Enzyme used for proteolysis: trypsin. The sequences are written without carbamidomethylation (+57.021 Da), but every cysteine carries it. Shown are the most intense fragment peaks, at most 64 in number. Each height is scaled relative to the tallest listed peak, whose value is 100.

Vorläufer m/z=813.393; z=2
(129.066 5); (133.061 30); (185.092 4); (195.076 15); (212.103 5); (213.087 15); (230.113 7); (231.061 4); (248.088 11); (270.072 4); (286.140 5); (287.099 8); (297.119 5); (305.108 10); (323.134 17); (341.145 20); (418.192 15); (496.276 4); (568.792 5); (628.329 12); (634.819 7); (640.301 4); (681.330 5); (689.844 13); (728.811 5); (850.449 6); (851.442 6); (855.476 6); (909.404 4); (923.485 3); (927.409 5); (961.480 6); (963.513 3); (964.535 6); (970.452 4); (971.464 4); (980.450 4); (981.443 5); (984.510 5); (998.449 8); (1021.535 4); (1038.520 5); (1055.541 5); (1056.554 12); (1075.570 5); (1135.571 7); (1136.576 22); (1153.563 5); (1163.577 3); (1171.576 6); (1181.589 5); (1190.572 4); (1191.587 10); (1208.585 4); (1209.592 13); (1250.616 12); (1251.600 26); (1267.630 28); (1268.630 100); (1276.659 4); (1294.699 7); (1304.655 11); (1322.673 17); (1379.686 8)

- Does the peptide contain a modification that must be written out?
  None to report.

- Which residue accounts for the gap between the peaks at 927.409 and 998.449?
  The separation is 71.040, consistent with alanine (A) at residue mass 71.037.

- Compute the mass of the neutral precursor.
  Using (m/z − 1.00728) × 2, the mass is 1624.771 Da.

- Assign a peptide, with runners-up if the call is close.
  ETQPDAERAPLLGDN, very high, 99%

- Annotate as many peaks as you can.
  133.061 [y1], 1267.630 [y12], 341.145 [b3-H2O], 213.087 [b2-H2O], 418.192 [y4], 689.844 [b13^2+], 1250.616 [y12-NH3], 628.329 [y6], 1304.655 [b12-NH3], 248.088 [y2], 305.108 [y3], 998.449 [b9], 287.099 [y3-H2O], 230.113 [internal-TQ], 855.476 [y8], 1055.541 [y10], 212.103 [internal-TQ-H2O], 1038.520 [y10-NH3], 286.140 [internal-LGD], 984.510 [y9], 681.330 [b13-NH3^2+], 927.409 [b8], 640.301 [internal-PDAERA], 980.450 [b9-H2O], 231.061 [y2-NH3], 909.404 [b8-H2O], 1208.585 [b11], 1190.572 [b11-H2O], 496.276 [internal-PLLGD], 970.452 [a9]